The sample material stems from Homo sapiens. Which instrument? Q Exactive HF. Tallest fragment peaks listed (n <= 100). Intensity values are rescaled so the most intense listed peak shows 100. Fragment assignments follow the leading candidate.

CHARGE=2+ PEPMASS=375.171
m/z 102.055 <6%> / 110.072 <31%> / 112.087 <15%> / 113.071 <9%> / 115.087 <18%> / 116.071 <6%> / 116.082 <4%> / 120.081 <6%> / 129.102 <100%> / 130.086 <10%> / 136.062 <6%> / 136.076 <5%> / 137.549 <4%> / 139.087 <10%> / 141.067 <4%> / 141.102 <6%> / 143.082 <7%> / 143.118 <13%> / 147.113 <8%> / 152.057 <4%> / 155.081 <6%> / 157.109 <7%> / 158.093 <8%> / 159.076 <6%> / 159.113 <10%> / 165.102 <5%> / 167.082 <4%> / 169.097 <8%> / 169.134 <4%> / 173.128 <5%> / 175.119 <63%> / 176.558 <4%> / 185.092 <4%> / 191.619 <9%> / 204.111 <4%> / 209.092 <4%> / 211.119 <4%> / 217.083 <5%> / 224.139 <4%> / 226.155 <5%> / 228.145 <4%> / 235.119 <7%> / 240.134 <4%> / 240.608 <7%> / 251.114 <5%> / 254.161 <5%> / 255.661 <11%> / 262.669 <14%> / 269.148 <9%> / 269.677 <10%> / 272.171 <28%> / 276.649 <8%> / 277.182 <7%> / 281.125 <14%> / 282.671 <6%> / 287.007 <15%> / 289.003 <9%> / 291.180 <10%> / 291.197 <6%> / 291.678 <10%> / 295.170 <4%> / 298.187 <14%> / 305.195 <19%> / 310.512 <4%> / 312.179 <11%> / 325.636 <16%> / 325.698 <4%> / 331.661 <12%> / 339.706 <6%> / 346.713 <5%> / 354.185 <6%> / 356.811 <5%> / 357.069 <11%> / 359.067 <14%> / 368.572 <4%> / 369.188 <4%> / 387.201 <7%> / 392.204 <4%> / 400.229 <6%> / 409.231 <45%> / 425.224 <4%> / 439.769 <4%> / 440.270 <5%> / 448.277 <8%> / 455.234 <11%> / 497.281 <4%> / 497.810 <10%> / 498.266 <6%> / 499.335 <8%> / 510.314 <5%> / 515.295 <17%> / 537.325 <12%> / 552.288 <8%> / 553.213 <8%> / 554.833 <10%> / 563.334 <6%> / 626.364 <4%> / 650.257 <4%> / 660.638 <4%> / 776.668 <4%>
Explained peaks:
  175.12 y(1) +R
  272.17 y(2) +P
  553.21 y(5) +GGS[+79.9663]
  325.64 y(6)++ +P
  157.11 y(1)-H2O
  158.09 y(1)-NH3
  254.16 y(2)-H2O
  455.23 y(5)-H3PO4
  552.29 y(6)-H3PO4
  276.65 y(6)-H3PO4++
  169.13 a(2)
  226.16 a(3)
  112.09 imm R-NH3
Hits: {"VPGGS[+79.9663]PR": "high"}
Mods: phosphorylation on S5
Monoisotopic mass: 748.3269 Da
Measured neutral mass: 748.327 Da
Order not shown by the fragments: G3-S5